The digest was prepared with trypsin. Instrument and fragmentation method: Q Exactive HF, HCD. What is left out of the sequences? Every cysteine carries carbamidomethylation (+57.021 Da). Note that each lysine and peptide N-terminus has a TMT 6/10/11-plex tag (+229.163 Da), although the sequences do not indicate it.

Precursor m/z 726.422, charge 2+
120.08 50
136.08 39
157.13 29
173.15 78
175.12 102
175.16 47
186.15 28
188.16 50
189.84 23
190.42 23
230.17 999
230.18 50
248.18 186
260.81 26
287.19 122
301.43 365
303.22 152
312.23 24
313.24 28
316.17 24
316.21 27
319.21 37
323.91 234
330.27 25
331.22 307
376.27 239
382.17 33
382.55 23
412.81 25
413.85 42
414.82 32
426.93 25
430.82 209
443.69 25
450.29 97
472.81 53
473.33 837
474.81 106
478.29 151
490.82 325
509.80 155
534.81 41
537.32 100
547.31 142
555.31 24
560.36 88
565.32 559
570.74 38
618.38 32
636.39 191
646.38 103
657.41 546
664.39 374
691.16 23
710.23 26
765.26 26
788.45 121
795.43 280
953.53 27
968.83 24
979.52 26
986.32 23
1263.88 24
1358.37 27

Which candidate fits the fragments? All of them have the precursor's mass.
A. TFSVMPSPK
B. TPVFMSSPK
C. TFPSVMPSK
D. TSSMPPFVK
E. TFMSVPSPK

A (TFSVMPSPK). Matched fragment ions of the b and y series: 11 for A, 5 for B, 4 for C, 2 for D and 8 for E.

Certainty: 99%
Fragment ions: 120.08 -> imm(F) | 230.17 -> cleaved tag | 303.22 -> a1 | 331.22 -> b1 | 376.27 -> y1 | 450.29 -> a2 | 473.33 -> y2 | 478.29 -> b2 | 537.32 -> a3 | 547.31 -> b3-18 | 560.36 -> y3 | 565.32 -> b3 | 636.39 -> a4 | 646.38 -> b4-18 | 657.41 -> y4 | 664.39 -> b4 | 788.45 -> y5 | 795.43 -> b5 | 979.52 -> b7